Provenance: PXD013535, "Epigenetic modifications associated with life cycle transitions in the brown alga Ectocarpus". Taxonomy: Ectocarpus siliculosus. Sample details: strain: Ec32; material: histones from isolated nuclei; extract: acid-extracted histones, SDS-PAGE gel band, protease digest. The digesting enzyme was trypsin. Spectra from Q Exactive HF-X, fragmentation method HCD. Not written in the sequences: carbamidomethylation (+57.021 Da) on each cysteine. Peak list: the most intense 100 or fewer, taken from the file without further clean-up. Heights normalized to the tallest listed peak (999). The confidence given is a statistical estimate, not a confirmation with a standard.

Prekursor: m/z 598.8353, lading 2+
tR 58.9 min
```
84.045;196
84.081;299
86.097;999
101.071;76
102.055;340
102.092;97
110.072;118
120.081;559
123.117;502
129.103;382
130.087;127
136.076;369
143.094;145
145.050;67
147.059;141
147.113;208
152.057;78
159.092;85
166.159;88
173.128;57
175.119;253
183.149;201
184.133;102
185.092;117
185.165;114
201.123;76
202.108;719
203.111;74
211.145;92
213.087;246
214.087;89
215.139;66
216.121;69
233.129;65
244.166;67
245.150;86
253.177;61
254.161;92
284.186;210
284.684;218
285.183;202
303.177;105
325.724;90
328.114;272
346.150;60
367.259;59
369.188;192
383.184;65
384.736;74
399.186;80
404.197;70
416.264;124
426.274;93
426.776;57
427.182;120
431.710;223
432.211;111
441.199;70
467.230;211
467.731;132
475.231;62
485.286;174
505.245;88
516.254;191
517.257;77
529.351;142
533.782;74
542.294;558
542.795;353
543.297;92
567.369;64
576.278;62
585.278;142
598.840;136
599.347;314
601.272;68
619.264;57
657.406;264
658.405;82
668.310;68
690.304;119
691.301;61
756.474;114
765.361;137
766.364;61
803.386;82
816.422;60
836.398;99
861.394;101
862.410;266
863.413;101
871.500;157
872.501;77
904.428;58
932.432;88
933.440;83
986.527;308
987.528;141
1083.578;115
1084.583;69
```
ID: LPDDVQLLQR, probability 99%
Mods: none
Molecular formula: C52H89N15O17
Precursor error: -0.0 ppm
Backbone bonds with an ion: 9 of 9
Protein match: RNase NYN domain-containing protein (Esi_0619_0001, D7G542)
Location: 1499-1508
Neutral mass: 1195.656 Da
Stretches of unproven order: none
Peak labels:
- Imm-Q-NH3, 84.045
- Imm-L/I, 86.097
- Imm-Q, 101.071
- y1, 175.119
- a2, 183.149
- b2, 211.145
- y2, 303.177
- PDD internal, 328.114
- y3, 416.264
- PDDV internal, 427.182
- b4, 441.199
- y4, 529.351
- y9-NH3^2, 533.782
- y9^2, 542.294
- y9^2 13C, 542.795
- y9^2 13C2, 543.297
- precursor^2, 598.840
- y5, 657.406
- y5 13C, 658.405
- y6, 756.474
- y7, 871.500
- y7 13C, 872.501
- y8, 986.527
- y8 13C, 987.528
- y9, 1083.578
- y9 13C, 1084.583